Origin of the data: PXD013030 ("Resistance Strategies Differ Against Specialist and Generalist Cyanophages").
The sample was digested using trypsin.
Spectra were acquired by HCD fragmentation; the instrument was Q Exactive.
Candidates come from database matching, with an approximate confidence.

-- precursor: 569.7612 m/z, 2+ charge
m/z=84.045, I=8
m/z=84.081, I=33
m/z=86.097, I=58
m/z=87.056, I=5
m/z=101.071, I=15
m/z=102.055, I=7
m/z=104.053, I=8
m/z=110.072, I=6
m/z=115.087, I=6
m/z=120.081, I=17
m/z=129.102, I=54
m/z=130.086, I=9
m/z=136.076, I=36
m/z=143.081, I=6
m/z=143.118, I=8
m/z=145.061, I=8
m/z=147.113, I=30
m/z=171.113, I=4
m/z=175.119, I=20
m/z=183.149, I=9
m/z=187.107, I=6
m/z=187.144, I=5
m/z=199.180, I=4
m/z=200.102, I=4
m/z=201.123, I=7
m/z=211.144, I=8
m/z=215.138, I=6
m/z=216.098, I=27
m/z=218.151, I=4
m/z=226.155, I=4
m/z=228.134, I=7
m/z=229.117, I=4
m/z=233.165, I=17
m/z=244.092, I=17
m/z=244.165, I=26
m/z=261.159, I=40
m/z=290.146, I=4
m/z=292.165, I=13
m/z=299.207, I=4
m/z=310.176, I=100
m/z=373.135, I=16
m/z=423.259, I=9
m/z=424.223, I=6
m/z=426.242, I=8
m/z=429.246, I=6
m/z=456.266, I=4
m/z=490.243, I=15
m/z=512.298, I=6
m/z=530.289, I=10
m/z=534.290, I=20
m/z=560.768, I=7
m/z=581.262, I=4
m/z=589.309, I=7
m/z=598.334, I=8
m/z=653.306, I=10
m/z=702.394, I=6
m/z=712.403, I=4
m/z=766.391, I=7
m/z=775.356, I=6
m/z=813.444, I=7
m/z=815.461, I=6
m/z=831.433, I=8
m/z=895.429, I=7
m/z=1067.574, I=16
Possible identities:
1. (cam)-DAELYPAM(ox)R, uncertain
2. D(cam)AELYPAM(ox)R, outside chance
Peak labels for the first candidate:
84.045	immonium E-H2O
86.097	immonium L/I
102.055	immonium E
104.053	immonium M
136.076	immonium Y
145.061	a_1+
175.119	y_1+
216.098	a_2+
244.092	b_2+
373.135	b_3+
426.242	y_4-CH4SO+
490.243	y_4+
589.309	y_5-CH4SO+
653.306	y_5+
702.394	y_6-CH4SO+
766.391	y_6+
831.433	y_7-CH4SO+
895.429	y_7+